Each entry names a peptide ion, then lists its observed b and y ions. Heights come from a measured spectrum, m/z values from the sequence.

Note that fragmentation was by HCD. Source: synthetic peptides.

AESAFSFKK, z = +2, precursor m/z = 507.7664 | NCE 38
147.113 37% = y1
201.087 100% = b2
275.208 62% = y2
288.119 20% = b3
328.692 5% = y5++
364.211 2% = y6++
407.727 3% = y7++
422.276 30% = y3
472.248 2% = y8++
509.308 60% = y4
656.377 63% = y5
727.414 23% = y6
814.446 70% = y7
943.488 5% = y8

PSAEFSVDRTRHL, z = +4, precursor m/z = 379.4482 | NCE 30
132.102 5% = y1
185.092 12% = b2
228.142 2% = y5+++
256.129 24% = b3
269.161 8% = y2
299.507 2% = y7+++
328.518 3% = y8+++
341.709 20% = y5++
385.172 37% = b4
399.222 24% = y6++
448.757 51% = y7++
492.273 100% = y8++
526.310 2% = y4
532.240 5% = b5
565.807 18% = y9++
630.328 10% = y10++
665.847 3% = y11++

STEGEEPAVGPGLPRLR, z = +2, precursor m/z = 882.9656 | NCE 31
175.119 15% = y1
288.203 2% = y2
433.272 2% = y8++
482.806 1% = y9++
504.194 5% = b5
541.357 7% = y4
566.851 100% = y11++
631.372 25% = y12++
633.236 7% = b6
724.404 53% = y14++
788.926 4% = y15++
801.326 3% = b8
808.515 8% = y7
865.537 13% = y8
900.395 6% = b9
964.605 4% = y9
1132.695 13% = y11
1477.728 1% = b15
1590.812 2% = b16

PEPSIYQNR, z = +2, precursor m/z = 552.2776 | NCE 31
175.119 2% = y1
227.103 32% = b2
289.162 2% = y2
417.220 4% = y3
439.230 53% = y7++
580.284 19% = y4
693.368 11% = y5
780.400 19% = y6
877.453 100% = y7
1006.495 5% = y8

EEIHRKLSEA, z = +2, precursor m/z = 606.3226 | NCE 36
219.098 6% = y2
259.092 70% = b2
306.130 11% = y3
397.219 7% = b6++
420.738 40% = y7++
453.761 21% = b7++
477.280 39% = y8++
497.277 19% = b8++
509.235 4% = b4
541.801 12% = y9++
547.309 16% = y5
561.799 37% = b9++
665.337 7% = b5
703.410 50% = y6
793.432 30% = b6
840.469 100% = y7
906.516 18% = b7
953.553 49% = y8
1082.595 5% = y9